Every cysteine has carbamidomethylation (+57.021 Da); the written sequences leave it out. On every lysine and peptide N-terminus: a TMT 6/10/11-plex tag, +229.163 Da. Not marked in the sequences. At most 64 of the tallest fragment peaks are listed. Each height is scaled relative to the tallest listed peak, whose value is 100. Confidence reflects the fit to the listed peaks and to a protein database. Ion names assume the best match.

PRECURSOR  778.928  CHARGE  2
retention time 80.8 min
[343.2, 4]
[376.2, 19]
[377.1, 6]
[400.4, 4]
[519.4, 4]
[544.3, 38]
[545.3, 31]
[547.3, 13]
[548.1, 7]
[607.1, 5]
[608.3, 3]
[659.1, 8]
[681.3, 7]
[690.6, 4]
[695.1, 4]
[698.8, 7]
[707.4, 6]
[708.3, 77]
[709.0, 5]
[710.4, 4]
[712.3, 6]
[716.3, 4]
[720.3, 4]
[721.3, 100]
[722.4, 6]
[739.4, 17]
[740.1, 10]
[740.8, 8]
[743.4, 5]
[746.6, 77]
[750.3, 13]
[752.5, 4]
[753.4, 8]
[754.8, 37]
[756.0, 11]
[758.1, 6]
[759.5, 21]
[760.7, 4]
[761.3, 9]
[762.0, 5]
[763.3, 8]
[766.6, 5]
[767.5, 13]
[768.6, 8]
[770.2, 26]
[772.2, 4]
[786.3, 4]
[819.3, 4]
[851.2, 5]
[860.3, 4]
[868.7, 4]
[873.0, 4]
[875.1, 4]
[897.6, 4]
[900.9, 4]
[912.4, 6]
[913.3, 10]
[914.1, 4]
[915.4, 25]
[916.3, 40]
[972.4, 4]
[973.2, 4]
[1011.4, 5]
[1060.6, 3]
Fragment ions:
376.2  y1 +K
544.3  y3 +PA
913.3  y6 +STT[+79.9663]
343.2  b1 +I
400.4  b2 +G
547.3  b3 +F
708.3  y4-NH3
912.4  y7-H3PO4
915.4  b7-H3PO4
519.4  a3
377.1  y1 isotope
914.1  y6 isotope
ID: IGFPSTT[+79.9663]PAK
ID confidence: 0.55
Other possibilities: IGFPS[+79.9663]TTPAK - 0.40; IGFPST[+79.9663]TPAK - 0.05
Positional isomers that this scan does not fully resolve.
From protein: CAP-Gly domain-containing linker protein 1 (CLIP1, P30622); Location: 281-290; Protein's organism: Homo sapiens; Measured neutral mass: 1555.841 Da

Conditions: The sample comes from Homo sapiens. Sample conditions: strain: HEK293T; material: cells; extract: phosphopeptide enrichment (Fe-NTA); fraction: 1. Enzyme: trypsin. Spectra were acquired by CID fragmentation; the instrument was Orbitrap Fusion Lumos. Fragment m/z values are accurate only to about 0.5.